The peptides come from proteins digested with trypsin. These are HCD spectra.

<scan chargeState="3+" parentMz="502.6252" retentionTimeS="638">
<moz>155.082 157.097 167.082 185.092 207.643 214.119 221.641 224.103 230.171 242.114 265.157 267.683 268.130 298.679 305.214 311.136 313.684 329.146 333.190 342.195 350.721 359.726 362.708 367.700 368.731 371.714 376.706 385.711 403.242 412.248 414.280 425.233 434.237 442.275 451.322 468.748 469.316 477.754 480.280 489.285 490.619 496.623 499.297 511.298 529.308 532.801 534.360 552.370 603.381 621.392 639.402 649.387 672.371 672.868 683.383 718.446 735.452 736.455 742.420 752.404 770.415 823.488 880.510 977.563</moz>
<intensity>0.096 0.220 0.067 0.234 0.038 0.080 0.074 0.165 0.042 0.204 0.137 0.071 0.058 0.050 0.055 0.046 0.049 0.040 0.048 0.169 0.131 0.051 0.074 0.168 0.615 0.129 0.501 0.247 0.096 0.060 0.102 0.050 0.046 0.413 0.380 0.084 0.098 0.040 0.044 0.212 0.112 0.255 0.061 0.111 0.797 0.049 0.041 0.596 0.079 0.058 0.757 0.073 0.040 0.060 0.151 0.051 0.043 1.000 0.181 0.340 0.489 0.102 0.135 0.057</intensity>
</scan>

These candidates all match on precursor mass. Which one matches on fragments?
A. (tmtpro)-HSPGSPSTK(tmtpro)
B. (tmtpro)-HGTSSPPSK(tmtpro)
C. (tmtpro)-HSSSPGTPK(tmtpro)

Option A, (tmtpro)-HSPGSPSTK(tmtpro).

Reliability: 99%
Ion assignments: [(155.082, "internal PG"), (157.097, "internal SP-CO"), (167.082, "internal SP-H2O"), (185.092, "internal SP"), (221.641, "b(1)²⁺"), (224.103, "internal SPG-H2O"), (242.114, "internal SPG"), (265.157, "b(2)²⁺"), (267.683, "y(2)-H2O²⁺"), (305.214, "tag ion"), (313.684, "b(3)²⁺"), (329.146, "internal SPGS"), (333.190, "b(4)-H2O²⁺"), (342.195, "b(4)²⁺"), (359.726, "y(4)-H2O²⁺"), (368.731, "y(4)²⁺"), (376.706, "b(5)-H2O²⁺"), (385.711, "b(5)²⁺"), (403.242, "y(5)-H2O²⁺"), (412.248, "y(5)²⁺"), (414.280, "a(1)"), (425.233, "b(6)-H2O²⁺"), (434.237, "b(6)²⁺"), (442.275, "b(1)"), (451.322, "y(1)"), (468.748, "b(7)-H2O²⁺"), (477.754, "b(7)²⁺"), (480.280, "y(7)-H2O²⁺"), (489.285, "y(7)²⁺"), (496.623, "parent-H2O³⁺"), (511.298, "b(2)-H2O"), (529.308, "b(2)"), (532.801, "y(8)²⁺"), (534.360, "y(2)-H2O"), (552.370, "y(2)"), (621.392, "y(3)-H2O"), (639.402, "y(3)"), (683.383, "b(4)"), (718.446, "y(4)-H2O"), (736.455, "y(4)"), (742.420, "a(5)"), (752.404, "b(5)-H2O"), (770.415, "b(5)"), (823.488, "y(5)"), (880.510, "y(6)"), (977.563, "y(7)")]